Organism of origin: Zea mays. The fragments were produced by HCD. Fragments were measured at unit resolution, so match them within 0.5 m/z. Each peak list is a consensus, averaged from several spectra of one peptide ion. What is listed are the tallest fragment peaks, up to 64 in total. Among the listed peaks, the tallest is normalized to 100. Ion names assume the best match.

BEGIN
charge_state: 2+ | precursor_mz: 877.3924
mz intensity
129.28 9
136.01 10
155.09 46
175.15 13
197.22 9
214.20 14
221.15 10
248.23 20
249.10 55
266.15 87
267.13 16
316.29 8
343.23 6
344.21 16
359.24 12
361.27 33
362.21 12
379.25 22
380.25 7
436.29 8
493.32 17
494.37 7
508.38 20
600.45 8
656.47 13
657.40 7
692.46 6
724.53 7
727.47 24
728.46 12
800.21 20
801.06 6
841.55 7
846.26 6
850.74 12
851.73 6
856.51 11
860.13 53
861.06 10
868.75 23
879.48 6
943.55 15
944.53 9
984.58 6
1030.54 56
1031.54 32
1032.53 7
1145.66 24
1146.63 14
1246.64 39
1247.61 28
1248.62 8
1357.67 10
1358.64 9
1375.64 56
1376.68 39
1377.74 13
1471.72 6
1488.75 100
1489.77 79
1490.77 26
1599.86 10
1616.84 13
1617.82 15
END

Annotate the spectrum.
imm Y 136.01 | y1 175.15 | b2-H2O 248.23 | b2-NH3 249.10 | b2 266.15 | b3-H2O or y3-H2O 361.27 | y3 or b3 379.25 | y4 436.29 | y5 493.32 | y5 isotope 494.37 | b4 508.38 | y6 656.47 | y6 isotope 657.40 | b6 724.53 | y7 727.47 | y7 isotope 728.46 | y8 856.51 | precursor-H2O++ 868.75 | y9 943.55 | y9 isotope 944.53 | y10 1030.54 | y10 isotope 1031.54 | y11 1145.66 | y11 isotope 1146.63 | y12 1246.64 | y12 isotope 1247.61 | b13-H2O or y13-H2O 1357.67 | y13 1375.64 | y13 isotope 1376.68 | y14-NH3 1471.72 | y14 1488.75 | y14 isotope 1489.77 | y15-NH3 1599.86 | y15 1616.84 | y15 isotope 1617.82

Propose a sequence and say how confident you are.
HQIETDSSEAYGGGFR
Reliability: almost certain, 99%

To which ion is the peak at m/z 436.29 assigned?
The peak at m/z 436.29 is y4: the last 4 residues (GGFR), charge 1+.

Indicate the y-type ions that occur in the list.
y1, y4, y5, y6, y7, y8, y9, y10, y11, y12, y13, y14 and y15.